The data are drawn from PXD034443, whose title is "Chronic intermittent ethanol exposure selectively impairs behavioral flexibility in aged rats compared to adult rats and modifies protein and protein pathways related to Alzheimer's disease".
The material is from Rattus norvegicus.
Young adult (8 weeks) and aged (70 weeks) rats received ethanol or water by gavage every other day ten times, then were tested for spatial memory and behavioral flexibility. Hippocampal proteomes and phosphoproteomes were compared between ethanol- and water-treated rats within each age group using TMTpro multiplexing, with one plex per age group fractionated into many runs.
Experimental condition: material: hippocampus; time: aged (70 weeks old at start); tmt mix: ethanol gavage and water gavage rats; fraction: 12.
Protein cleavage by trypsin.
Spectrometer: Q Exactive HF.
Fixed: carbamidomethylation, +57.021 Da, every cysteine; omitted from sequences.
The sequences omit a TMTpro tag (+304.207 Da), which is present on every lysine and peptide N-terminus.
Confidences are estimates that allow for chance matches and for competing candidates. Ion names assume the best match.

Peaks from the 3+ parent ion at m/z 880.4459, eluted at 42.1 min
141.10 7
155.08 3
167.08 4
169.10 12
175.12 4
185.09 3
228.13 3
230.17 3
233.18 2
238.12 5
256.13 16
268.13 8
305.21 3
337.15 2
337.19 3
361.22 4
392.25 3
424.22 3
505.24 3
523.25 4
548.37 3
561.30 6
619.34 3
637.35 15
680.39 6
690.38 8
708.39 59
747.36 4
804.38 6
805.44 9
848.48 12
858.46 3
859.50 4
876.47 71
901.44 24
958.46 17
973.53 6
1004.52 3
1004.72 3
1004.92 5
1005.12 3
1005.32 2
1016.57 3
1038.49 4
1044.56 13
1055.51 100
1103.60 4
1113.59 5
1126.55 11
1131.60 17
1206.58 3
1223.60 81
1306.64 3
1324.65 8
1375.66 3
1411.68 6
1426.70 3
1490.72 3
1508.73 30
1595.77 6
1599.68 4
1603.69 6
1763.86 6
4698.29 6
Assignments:
- y1, 175.12
- y3, 361.22
- y5, 561.30
- y7, 747.36
- y8, 804.38
- y9, 901.44
- y10, 958.46
- y11, 1055.51
- y12, 1126.55
- y13, 1223.60
- y14, 1324.65
- y15, 1411.68
- y16, 1508.73
- y17, 1595.77
- y19, 1763.86
- b1, 392.25
- b4, 637.35
- b5, 708.39
- b6, 805.44
- b7, 876.47
- b8, 973.53
- b9, 1044.56
- b10, 1131.60
- y11-NH3, 1038.49
- y13-NH3, 1206.58
- y14-H2O, 1306.64
- y16-H2O, 1490.72
- b4-H2O, 619.34
- b5-H2O, 690.38
- b7-H2O, 858.46
- b10-H2O, 1113.59
- a5, 680.39
- a7, 848.48
- a9, 1016.57
- a10, 1103.60
- internal-AP-CO, 141.10
- internal-PG, 155.08
- internal-SP-H2O, 167.08
- internal-AP, 169.10
- internal-SP, 185.09
- internal-PAS-H2O, 238.12
- internal-PAS, 256.13
- internal-APAP, 337.19
- internal-PAPAS, 424.22
- intact tag, 305.21
What it could be:
  SSGTAPAPASPSTPAPGPGGEAESVR (confidence 0.99)
Modifications: only the fixed ones
Molecular formula: C105[13C]7H180N30[15N]2O41
Precursor mass error: -0.0 ppm
Intensity explained: 90%
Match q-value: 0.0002
Species: Rattus norvegicus
Neutral mass: 2638.316 Da